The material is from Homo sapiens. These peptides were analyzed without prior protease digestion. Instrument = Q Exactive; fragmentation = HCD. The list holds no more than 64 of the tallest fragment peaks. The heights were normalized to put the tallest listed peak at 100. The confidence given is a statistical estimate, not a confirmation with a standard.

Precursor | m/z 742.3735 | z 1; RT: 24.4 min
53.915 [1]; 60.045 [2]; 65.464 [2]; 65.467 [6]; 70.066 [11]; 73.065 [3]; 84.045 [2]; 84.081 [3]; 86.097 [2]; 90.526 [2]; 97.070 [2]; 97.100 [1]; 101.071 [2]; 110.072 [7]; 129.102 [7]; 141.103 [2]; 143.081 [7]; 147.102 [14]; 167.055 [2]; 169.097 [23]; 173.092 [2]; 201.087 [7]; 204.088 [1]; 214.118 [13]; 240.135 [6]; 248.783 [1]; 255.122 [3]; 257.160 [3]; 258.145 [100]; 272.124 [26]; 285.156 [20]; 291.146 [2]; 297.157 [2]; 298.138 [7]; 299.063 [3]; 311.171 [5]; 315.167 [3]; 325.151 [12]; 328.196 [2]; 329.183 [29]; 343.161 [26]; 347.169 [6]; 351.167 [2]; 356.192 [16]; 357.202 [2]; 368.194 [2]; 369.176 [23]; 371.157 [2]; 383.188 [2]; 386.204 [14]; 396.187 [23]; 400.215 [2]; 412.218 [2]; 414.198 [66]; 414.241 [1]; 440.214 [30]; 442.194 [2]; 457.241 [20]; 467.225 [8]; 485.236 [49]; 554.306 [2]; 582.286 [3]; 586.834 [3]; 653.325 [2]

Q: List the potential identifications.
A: AEAAAAPAA
Assignment confidence: 0.98

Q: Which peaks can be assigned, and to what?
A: 70.07 = imm P | 84.05 = imm E-H2O | 141.10 = internal AP-CO | 143.08 = y2-H2O | 169.10 = internal AP | 173.09 = a2 | 201.09 = b2 | 214.12 = internal AAA | 240.14 = y3-H2O | 258.15 = y3 | 272.12 = b3 | 285.16 = internal AAAA | 311.17 = y4-H2O | 315.17 = a4 | 325.15 = b4-H2O | 329.18 = y4 | 343.16 = b4 | 386.20 = a5 | 396.19 = b5-H2O | 400.22 = y5 | 414.20 = b5 | 457.24 = a6 | 467.23 = b6-H2O | 485.24 = b6 | 582.29 = b7 | 653.33 = b8

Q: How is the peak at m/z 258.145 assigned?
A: m/z 258.145 is assigned as y3, that is, the last 3 residues (PAA), charge 1+.

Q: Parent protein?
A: ATP synthase F(1) complex subunit delta, mitochondrial (ATP5F1D, P30049), residues 23 to 31.

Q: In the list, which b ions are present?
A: b2, b3, b4, b5, b6, b7 and b8.

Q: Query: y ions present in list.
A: y3, y4 and y5.